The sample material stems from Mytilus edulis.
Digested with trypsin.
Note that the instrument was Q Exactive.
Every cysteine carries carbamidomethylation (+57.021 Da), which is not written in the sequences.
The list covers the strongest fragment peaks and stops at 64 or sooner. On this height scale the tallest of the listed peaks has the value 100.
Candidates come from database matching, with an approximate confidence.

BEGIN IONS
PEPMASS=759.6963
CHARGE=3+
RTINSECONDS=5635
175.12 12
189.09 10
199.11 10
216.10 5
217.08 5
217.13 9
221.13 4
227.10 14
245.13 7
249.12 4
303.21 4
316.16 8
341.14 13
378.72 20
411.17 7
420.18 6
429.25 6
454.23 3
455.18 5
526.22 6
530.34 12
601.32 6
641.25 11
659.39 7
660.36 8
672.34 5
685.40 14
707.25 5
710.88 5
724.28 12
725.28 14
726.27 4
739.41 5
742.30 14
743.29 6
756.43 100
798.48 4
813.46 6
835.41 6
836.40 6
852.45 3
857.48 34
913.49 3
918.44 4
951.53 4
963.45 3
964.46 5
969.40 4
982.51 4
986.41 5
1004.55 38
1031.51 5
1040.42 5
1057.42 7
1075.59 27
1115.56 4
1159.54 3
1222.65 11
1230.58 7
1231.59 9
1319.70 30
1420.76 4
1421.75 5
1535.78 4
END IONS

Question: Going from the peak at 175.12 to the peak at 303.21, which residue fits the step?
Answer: A difference of 128.09 is observed; it matches lysine (K), residue mass 128.09.

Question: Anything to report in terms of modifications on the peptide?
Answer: The answer is no.

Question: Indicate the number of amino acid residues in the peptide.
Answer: 20 residues long.

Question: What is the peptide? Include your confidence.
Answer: DTPENNADTPFAFTPENIKR (almost certain, 99%)

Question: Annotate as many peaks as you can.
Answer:
- y6+, 756.43
- y8+, 1004.55
- y7+, 857.48
- y11+, 1319.70
- y9+, 1075.59
- y6++, 378.72
- b7-NH3+, 725.28
- b7+, 742.30
- PE internal, 227.10
- PEN internal, 341.14
- y1+, 175.12
- b7-H2O+, 724.28
- y4+, 530.34
- PENNAD internal, 641.25
- y10+, 1222.65
- a2+, 189.09
- TP internal, 199.11
- PF-CO internal, 217.13
- y11++, 660.36
- PFA internal, 316.16
- y5+, 659.39
- PF internal, 245.13
- PENNA internal, 526.22
- y7++, 429.25
- y6-NH3+, 739.41
- b2+, 217.08
- y12+ isotope, 1421.75
- y12++, 710.88
- y13+, 1535.78
- FT-CO internal, 221.13
- FT internal, 249.12
- y12+, 1420.76
- y2+, 303.21
- PENI internal, 454.23

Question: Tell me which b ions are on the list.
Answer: b2 and b7.